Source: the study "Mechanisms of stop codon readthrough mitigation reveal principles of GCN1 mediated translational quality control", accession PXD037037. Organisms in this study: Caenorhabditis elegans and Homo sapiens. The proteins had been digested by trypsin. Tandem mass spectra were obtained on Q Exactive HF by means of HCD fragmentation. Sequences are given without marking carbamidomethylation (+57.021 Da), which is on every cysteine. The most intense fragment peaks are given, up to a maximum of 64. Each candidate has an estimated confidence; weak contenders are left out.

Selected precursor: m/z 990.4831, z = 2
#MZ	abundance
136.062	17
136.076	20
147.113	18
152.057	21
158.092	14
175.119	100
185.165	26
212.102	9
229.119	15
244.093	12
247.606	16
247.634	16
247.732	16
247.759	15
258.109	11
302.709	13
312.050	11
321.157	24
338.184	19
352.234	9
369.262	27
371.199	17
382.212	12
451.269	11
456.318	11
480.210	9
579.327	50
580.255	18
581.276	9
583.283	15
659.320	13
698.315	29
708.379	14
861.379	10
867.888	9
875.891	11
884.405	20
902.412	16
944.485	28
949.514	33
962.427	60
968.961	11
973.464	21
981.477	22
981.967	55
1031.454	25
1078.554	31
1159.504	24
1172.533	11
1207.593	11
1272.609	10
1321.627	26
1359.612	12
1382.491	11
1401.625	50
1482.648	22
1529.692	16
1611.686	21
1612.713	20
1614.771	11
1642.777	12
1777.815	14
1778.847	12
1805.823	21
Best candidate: VLRECN[Deamidated]EEQLEQIYR - 65%
Annotated peaks:
ion	m/z
imm(Y)	136.076
y1-NH3	158.092
y1	175.119
a2	185.165
EQ internal	258.109
y2-NH3	321.157
y2	338.184
b3-NH3	352.234
b3	369.262
y3	451.269
y4	579.327
b9(2+)	580.255
y5	708.379
y13-NH3(2+)	875.891
y13(2+)	884.405
b7	902.412
y7	949.514
precursor-H2O(2+)	981.477
precursor-NH3(2+)	981.967
b8	1031.454
y8	1078.554
b9	1159.504
y9	1207.593
b10	1272.609
b11	1401.625
y11	1482.648
b12	1529.692
y12	1611.686
b13	1642.777
b14	1805.823